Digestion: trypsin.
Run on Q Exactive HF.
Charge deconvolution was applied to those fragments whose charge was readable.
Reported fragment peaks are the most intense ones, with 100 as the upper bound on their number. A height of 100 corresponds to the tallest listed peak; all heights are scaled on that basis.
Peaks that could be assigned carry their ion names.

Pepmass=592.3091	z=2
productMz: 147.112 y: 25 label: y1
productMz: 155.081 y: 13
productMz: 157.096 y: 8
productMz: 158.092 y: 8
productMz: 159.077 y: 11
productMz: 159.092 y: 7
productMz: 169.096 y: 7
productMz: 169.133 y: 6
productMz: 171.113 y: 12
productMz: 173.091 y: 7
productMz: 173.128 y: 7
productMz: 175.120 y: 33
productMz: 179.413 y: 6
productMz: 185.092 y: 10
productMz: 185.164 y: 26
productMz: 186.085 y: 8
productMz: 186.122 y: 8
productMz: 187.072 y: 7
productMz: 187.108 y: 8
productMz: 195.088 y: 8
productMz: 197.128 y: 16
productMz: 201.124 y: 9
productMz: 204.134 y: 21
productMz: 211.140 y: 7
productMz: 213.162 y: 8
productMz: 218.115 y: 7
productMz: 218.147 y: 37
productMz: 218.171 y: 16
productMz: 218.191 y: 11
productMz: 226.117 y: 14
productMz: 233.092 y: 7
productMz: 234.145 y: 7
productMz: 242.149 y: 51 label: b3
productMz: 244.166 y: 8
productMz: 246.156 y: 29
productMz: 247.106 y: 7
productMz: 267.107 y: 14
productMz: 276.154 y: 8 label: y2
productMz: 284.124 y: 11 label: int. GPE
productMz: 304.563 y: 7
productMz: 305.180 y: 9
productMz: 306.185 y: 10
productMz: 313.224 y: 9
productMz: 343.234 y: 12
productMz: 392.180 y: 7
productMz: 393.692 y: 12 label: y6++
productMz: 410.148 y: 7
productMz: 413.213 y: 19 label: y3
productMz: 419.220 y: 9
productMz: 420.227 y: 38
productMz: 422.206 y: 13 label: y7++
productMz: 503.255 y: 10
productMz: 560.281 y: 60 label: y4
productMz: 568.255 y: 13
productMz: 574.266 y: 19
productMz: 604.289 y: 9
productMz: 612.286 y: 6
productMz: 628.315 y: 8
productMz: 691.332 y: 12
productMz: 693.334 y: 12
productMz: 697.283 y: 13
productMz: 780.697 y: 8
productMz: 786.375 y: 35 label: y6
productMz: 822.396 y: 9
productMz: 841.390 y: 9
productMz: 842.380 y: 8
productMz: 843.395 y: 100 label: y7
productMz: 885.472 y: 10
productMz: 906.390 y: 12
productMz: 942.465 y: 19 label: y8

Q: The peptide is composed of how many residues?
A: The peptide is 11 residues long.

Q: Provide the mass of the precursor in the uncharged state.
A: Neutral mass = 2 × (m/z − 1.00728) = 1182.604 Da.

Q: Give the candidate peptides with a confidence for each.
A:
1. AGLVGPEFHEK 99%